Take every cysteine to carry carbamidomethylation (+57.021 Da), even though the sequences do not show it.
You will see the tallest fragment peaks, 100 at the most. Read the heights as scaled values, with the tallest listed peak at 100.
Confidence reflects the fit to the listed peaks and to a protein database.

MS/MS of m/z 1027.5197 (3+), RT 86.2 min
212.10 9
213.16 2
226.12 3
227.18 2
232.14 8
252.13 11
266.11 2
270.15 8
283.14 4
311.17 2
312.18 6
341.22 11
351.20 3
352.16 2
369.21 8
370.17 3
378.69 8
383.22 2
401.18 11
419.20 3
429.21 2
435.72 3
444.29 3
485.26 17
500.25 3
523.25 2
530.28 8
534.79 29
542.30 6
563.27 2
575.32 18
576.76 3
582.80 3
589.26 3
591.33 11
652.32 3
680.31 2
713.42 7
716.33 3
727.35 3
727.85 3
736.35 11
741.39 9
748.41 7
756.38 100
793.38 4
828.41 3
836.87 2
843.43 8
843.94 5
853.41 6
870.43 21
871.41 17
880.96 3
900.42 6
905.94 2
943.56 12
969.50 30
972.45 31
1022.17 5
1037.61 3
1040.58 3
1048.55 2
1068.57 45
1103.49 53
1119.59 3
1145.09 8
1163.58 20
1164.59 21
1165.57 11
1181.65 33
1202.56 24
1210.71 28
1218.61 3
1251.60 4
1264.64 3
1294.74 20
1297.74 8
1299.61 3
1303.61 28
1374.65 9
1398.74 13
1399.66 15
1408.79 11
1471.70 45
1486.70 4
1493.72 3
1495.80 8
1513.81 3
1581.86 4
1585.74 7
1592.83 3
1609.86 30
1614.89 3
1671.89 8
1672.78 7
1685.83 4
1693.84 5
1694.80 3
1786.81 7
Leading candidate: ALRDEGVEVVLLNSNPATVMTDPEFAHR
Reliability: 99%
Modifications: none | Elemental formula: C133H214N38O44S | Theoretical neutral mass: 3079.5397 Da | Explained intensity: 69% | Backbone bonds with an ion: 19 of 27 | Taxon: Myxococcus xanthus | Order taken from the database: A1-V7, P23-E24, H27-R28
Labelled peaks: y2 = 312.18; y3 = 383.22; y4 = 530.28; y6 = 756.38; y6(2+) = 378.69; y7 = 871.41; y8 = 972.45; y9 = 1103.49; y10 = 1202.56; y11 = 1303.61; y11(2+) = 652.32; y12 = 1374.65; y13 = 1471.70; y13(2+) = 736.35; y14 = 1585.74; y14(2+) = 793.38; y15 = 1672.78; y16 = 1786.81; b7 = 741.39; b8 = 870.43; b8(2+) = 435.72; b9 = 969.50; b9(2+) = 485.26; b10 = 1068.57; b10(2+) = 534.79; b11 = 1181.65; b11(2+) = 591.33; b12 = 1294.74; b13 = 1408.79; b14 = 1495.80; b14(2+) = 748.41; b15 = 1609.86; y13-H2O(2+) = 727.35; y13-NH3(2+) = 727.85; b8-NH3 = 853.41; b15-NH3 = 1592.83; b17-NH3(2+) = 880.96; a10 = 1040.58; a15 = 1581.86; VL internal = 213.16; LL internal = 227.18; PAT-H2O internal = 252.13; PAT internal = 270.15; LLN internal = 341.22; PATV internal = 369.21; LNSN internal = 429.21; PATVM internal = 500.25
Apparently also in the isolation window: NPASYFLPQGSIITVNDGDEIHPGEVIAK (3+, m/z 1027.86): b2 = 212.10; b3 = 283.14; b4 = 370.17; b6 = 680.31; y7 = 713.42; y14 = 1493.72; y16 = 1693.84

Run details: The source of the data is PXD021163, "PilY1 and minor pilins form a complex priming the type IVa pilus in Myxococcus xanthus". organism=Myxococcus xanthus DK 1622. Recorded for this sample: strain: DK1622 derivative. Digestion protease: trypsin. Measurements were performed with Q Exactive as the instrument.